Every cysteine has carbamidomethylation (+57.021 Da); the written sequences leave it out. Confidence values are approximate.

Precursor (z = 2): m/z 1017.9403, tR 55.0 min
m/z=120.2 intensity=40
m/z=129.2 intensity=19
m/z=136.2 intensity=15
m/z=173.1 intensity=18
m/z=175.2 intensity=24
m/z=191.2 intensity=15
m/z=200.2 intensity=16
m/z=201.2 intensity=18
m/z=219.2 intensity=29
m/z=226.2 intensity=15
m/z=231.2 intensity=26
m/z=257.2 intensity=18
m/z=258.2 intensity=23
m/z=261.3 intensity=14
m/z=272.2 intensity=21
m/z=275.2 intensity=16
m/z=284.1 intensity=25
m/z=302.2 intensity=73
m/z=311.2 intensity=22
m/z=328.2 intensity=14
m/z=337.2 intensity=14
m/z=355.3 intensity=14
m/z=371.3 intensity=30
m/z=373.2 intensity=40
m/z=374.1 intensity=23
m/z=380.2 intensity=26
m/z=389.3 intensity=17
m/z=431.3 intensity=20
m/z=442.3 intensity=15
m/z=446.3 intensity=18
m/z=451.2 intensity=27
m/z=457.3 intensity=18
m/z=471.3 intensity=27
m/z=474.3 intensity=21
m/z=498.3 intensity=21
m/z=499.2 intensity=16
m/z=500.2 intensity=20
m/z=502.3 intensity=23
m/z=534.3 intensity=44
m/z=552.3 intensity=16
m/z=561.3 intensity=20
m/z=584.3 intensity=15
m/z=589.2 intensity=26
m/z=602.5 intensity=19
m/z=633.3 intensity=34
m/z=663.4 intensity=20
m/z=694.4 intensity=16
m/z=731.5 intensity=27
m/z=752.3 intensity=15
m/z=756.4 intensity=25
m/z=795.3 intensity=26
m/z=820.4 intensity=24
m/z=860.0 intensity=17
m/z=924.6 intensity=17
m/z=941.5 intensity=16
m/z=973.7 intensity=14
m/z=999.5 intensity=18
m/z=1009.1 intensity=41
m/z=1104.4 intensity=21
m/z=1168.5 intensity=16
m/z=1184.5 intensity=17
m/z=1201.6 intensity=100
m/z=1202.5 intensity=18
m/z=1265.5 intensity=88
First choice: FATEASYPPFESM[Oxidation]DANNK, 90%
Calculated monoisotopic mass: 2033.8677 Da
Intensity explained: 33%
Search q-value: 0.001
Neutral mass: 2033.866 Da
Stretches of unproven order: F1-A2, T3-Y7, P9-F10, S12-M13, A15-N16, N17-K18
Labelled peaks: 136.2 imm(Y) | 191.2 a2 | 201.2 b2-H2O | 219.2 b2 | 261.3 y2 | 302.2 b3-H2O | 431.3 b4-H2O | 446.3 y4 | 502.3 b5-H2O | 561.3 y5 | 589.2 b6-H2O | 633.3 y11^2+ | 752.3 b7-H2O | 795.3 y7 | 924.6 y8 | 1009.1 p-H2O^2+ | 1168.5 y10 | 1265.5 y11

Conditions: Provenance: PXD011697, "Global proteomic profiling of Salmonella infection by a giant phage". The sample: organism: Salmonella enterica serovar Typhimurium; material: cells; medium: M9CA medium with glucose. Proteins were proteolysed with trypsin. Which instrument? Orbitrap Fusion Lumos. The fragment scans are low resolution (about ±0.5 m/z).